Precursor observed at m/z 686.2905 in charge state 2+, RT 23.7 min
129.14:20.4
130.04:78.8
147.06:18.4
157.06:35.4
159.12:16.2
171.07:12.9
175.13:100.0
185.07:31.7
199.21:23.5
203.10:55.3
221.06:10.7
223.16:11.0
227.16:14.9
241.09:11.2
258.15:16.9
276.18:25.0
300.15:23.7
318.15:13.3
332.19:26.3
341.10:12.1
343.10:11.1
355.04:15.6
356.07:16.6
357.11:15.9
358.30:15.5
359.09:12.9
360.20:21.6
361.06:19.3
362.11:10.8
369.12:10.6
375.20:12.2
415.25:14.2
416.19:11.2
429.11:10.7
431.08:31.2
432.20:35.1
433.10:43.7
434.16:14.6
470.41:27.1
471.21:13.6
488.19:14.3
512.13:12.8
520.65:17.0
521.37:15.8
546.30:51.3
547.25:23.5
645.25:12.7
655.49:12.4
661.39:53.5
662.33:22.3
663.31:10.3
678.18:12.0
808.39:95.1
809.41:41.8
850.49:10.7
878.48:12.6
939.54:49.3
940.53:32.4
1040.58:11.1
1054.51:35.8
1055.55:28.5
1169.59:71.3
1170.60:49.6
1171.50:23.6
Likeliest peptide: TTDDMFDNGVEK
Match confidence: 0.99
Mods: none; Precursor error: +0.3 ppm; Intensity explained: 61%; Bond coverage: 10 of 11; Protein: Pyruvate kinase (Ccel_2569, B8I6Q5); Taxon: Ruminiclostridium cellulolyticum; Measured neutral mass: 1370.566 Da; Order not shown by the fragments: none
Fragment annotation:
147.06	y1
276.18	y2
375.20	y3
432.20	y4
546.30	y5
661.39	y6
808.39	y7
939.54	y8
470.41	y8^2
1054.51	y9
1169.59	y10
203.10	b2
318.15	b3
433.10	b4
129.14	y1-H2O
258.15	y2-H2O
185.07	b2-H2O
300.15	b3-H2O
175.13	a2
415.25	b4-H2O or y4-NH3
434.16	b4+i
547.25	y5+i
662.33	y6+i
809.41	y7+i
940.53	y8+i
1055.55	y9+i
1170.60	y10+i

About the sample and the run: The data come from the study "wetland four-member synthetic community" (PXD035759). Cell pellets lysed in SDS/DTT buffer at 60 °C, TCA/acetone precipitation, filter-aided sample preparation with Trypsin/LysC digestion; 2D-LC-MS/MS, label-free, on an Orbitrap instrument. The protein sample was treated with trypsin for digestion. Spectra from LTQ Orbitrap Elite, fragmentation method HCD. The fragment scans are low resolution (about ±0.5 m/z).